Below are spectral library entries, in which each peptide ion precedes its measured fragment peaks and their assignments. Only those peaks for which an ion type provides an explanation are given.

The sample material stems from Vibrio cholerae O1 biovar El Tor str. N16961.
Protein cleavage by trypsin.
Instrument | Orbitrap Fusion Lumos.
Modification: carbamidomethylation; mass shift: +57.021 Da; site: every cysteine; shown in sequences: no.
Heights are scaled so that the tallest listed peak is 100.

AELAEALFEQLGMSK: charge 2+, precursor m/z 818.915
120.0812 [50] <imm(F)>, 129.1018 [20] <y1-18>, 147.1126 [17] <y1>, 157.1329 [20] <int LA-28>, 173.0914 [28] <a2>, 185.1277 [22] <int LA>, 201.0873 [100] <b2>, 272.1235 [22] <int AEA>, 314.1700 [64] <b3>, 385.2082 [23] <b4>
422.2068 [34] <y4>, 535.2881 [19] <y5>, 585.2864 [17] <b6>, 646.3230 [16] <y6-17>, 663.3456 [22] <y6>, 792.3897 [33] <y7>, 939.4581 [67] <y8>, 1052.5487 [36] <y9>, 1123.5812 [43] <y10>, 1234.6216 [15] <y11-18>
1252.6304 [41] <y11>, 1323.6610 [28] <y12>
Estimated confidence: 0.99

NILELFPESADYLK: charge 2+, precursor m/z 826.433
120.0810 [23] <imm(F)>, 129.1023 [13] <y1-18>, 136.0760 [22] <imm(Y)>, 147.1129 [12] <y1>, 199.1804 [8] <int IL-28>, 200.1396 [100] <a2>, 215.1393 [15] <int LE-28>, 227.1028 [7] <int PE>, 227.1759 [10] <int IL>, 228.1344 [55] <b2>
243.1339 [33] <int LE>, 260.1976 [7] <y2>, 341.2193 [28] <b3>, 356.2208 [15] <int ILE>, 423.2624 [8] <y3>, 470.2621 [30] <b4>, 663.2661 [9] <int PESADY>, 696.3570 [18] <y6>, 904.4435 [7] <y8-18>, 922.4516 [95] <y8>
1069.5194 [47] <y9>, 1182.6024 [25] <y10>, 1293.6423 [7] <y11-18>, 1311.6479 [18] <y11>, 1424.7281 [17] <y12>
Estimated confidence: 0.99

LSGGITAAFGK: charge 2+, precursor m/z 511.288
120.0811 [15] <imm(F)>, 129.1024 [15] <y1-18>, 143.1180 [15] <int GI-28>, 147.1132 [10] <y1>, 171.1128 [10] <int GI>, 173.1286 [54] <a2>, 201.1233 [39] <b2>, 204.1345 [13] <y2>, 240.1348 [9] <b3-18>, 287.1720 [11] <a4>
315.1667 [14] <b4>, 351.2032 [28] <y3>, 422.2419 [19] <y4>, 493.2802 [19] <y5>, 594.3249 [58] <y6>, 707.4116 [10] <y7>, 764.4297 [17] <y8>, 821.4513 [100] <y9>, 890.4735 [8] <y10-18>, 908.4849 [98] <y10>
Estimated confidence: 0.99

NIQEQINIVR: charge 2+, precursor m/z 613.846
101.0713 [10] <imm(Q)>, 175.1192 [14] <y1>, 200.1396 [85] <a2>, 228.1345 [21] <b2>, 242.1503 [4] <int IQ>, 258.1091 [7] <int QE>, 274.1878 [11] <y2>, 356.1930 [9] <b3>, 387.2720 [5] <y3>, 491.2782 [22] <y8-18(2+)>
501.3152 [24] <y4>, 725.4366 [4] <y6-17>, 742.4587 [32] <y6>, 853.4852 [4] <y7-18>, 854.4771 [4] <y7-17>, 871.5007 [59] <y7>, 981.5526 [6] <y8-18>, 982.5339 [18] <y8-17>, 999.5591 [100] <y8>
Estimated confidence: 0.99